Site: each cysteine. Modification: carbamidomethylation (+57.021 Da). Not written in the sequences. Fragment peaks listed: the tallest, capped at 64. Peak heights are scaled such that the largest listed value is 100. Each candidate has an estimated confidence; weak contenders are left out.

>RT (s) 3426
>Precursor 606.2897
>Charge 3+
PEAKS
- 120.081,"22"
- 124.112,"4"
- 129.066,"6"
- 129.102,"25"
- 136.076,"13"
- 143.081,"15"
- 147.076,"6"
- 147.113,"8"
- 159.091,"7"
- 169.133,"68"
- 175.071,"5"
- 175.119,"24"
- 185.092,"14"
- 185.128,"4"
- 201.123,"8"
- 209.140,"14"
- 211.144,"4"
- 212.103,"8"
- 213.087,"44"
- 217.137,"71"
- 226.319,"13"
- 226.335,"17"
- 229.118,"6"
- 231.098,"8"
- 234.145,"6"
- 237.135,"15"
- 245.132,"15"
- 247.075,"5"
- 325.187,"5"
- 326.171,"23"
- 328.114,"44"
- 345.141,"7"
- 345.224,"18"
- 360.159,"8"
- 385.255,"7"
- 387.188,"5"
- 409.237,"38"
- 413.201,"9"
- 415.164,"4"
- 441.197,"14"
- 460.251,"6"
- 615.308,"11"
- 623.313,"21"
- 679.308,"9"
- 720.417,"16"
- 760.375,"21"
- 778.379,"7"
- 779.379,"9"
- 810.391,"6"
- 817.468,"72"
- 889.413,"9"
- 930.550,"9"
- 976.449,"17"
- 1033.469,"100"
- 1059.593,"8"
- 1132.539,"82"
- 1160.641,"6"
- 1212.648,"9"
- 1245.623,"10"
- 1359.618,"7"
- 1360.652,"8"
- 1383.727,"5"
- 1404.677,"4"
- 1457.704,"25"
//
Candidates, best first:
  IMDPN[Deamidated]IVGSEHYDVAR | almost certain, 98%
Modifications: deamidation on N5
Chemical formula: C78H121N21O27S
Calculated mass: 1815.8461 Da
Precursor error: +0.6 ppm
Explained intensity: 55%
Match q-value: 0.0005
Neutral mass: 1815.847 Da
Order not shown by the fragments: I1-M2, V14-A15
Interpreted peaks:
175.12,y1
345.22,y3
460.25,y4
623.31,y5
760.38,y6
889.41,y7
976.45,y8
1033.47,y9
1132.54,y10
1245.62,y11
1360.65,y12
1457.70,y13
245.13,b2
360.16,b3
679.31,b12++
217.14,a2
185.09,DP-CO internal
201.12,N[Deamidated]I-CO internal
213.09,DP internal
229.12,N[Deamidated]I internal
247.08,MD internal
326.17,PN[Deamidated]I internal
328.11,DPN[Deamidated] internal
441.20,DPN[Deamidated]I internal
136.08,immonium Y

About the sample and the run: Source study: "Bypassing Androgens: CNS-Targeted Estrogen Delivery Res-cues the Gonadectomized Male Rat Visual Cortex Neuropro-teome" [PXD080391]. The sample was sourced from Rattus norvegicus. Experimental condition: strain: Brown Norway; material: visual cortex. Digestion: trypsin. Instrument: Orbitrap Exploris 480.